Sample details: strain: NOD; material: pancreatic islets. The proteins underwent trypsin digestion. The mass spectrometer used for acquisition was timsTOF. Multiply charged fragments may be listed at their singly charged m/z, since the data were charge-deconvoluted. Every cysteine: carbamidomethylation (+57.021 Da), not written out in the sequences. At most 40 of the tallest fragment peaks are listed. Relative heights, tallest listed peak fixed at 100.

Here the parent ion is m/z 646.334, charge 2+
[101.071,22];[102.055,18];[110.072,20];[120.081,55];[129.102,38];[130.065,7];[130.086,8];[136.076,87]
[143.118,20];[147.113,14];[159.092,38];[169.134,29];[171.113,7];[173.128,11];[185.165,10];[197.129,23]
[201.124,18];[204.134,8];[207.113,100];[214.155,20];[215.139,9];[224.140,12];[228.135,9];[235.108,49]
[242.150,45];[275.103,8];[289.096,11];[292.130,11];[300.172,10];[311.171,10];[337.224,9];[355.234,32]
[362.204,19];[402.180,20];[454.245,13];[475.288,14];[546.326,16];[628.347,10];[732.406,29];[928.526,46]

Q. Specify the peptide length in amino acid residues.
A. Length: 12 residues.

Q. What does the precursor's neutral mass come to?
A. Take the m/z, subtract 1.00728, multiply what remains by 2, and you get 1290.653 Da.

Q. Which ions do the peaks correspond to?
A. y(1) 147.11, y(2) 204.13, y(4) 362.20, y(5) 475.29, y(6) 546.33, y(7) 732.41, y(9) 928.53, b(2) 235.11, y(1)-18 129.10, y(1)-17 130.09, a(2) 207.11, int IG-28 143.12, int PV-28 169.13, int IG 171.11, int PV 197.13, int AIG 242.15, int PVWA 454.25, imm(E) 102.06, imm(Y) 136.08, imm(W) 159.09

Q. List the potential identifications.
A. AYEPVWAIGTGK - 90%

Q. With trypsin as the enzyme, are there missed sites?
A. The peptide contains none.

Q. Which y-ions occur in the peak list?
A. y1, y2, y4, y5, y6, y7 and y9.